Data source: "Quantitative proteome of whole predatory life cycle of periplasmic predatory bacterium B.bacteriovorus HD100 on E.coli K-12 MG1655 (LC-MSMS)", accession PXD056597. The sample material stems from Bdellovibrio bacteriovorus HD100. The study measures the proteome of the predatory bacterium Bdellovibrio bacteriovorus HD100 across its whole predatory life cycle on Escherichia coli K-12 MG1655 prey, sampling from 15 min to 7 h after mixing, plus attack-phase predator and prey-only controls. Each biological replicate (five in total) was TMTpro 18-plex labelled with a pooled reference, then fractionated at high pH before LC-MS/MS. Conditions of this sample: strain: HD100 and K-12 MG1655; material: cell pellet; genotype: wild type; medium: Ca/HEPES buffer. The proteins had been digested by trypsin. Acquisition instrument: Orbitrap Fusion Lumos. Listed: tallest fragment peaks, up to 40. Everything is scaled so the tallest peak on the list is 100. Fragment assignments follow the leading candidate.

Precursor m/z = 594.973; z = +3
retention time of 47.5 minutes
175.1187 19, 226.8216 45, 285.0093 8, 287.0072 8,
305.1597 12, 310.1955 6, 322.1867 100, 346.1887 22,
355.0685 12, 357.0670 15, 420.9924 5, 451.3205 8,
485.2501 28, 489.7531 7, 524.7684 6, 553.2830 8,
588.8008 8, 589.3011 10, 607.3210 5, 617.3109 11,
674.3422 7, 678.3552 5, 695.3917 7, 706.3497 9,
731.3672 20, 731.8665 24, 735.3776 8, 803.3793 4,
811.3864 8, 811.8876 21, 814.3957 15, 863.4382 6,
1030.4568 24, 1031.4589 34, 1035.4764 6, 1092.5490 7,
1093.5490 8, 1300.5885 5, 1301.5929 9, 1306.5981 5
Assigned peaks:
y2 322.1867
b13²⁺ M+1 731.8665
b3²⁺ 346.1887
b13²⁺ 731.3672
y1 175.1187
y2-NH3 305.1597
b11²⁺ 617.3109
prec-NH3³⁺ 589.3011
b9²⁺ 553.2830
y7 735.3776
b10²⁺ 588.8008
y12 M+1 1093.5490
b3-NH3 674.3422
y12 1092.5490
y9 863.4382
b8²⁺ 524.7684
y6 678.3552
y5 607.3210
Call: [TMTpro]-RDDAGTGAGAGLDFR (0.99)
Calculated monoisotopic mass: 1781.8981 Da | Explained intensity: 50% | Bond coverage: 8 of 14 | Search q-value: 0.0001 | Protein match: Cell wall surface anchor family protein (Bd2439, Q6MKF5) | Location: 732-746 | Taxon: Bdellovibrio bacteriovorus | Neutral mass: 1781.897 Da | Residues whose order the peaks leave open: R1-D3, A4-T6, G7-A8, L12-D13